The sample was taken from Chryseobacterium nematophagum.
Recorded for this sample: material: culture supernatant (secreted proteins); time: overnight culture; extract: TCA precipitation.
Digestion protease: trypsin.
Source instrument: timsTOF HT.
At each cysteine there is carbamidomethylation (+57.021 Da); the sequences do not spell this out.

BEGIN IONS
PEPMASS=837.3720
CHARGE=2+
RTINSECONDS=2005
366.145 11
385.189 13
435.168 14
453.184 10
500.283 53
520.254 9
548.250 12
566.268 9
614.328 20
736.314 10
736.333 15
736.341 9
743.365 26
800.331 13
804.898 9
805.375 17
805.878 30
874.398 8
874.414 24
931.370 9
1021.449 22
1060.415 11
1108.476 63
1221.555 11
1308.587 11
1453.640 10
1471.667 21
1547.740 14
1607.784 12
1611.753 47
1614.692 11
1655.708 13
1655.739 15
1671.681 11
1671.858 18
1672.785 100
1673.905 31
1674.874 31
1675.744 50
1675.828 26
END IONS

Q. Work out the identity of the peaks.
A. y4 (500.28) | y5 (614.33) | y6 (743.37) | y7 (874.41) | y8 (1021.45) | y9 (1108.48) | y10 (1221.56) | y11 (1308.59) | y12 (1471.67) | y12^2 (736.33) | b3 (366.15) | b4 (453.18) | b5 (566.27) | b7 (800.33) | b8 (931.37) | b9 (1060.42) | y12-18 (1453.64) | b4-18 (435.17) | b5-18 (548.25) | precursor-64^2 (805.38) | precursor-64^2 isotope (805.88)

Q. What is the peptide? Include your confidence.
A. MAYSLSM[+15.9949]MENPQQK
Estimated confidence: 0.98

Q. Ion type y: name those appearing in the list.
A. y4, y5, y6, y7, y8, y9, y10, y11 and y12.

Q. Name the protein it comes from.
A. Tetratricopeptide repeat protein (D1631_03175, A0A3M7TC28), residues 118 to 131; the same sequence is also encoded elsewhere (other genes: 1).

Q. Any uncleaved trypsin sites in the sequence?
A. Missed cleavages: none.

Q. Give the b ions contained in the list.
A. b3, b4, b5, b7, b8 and b9.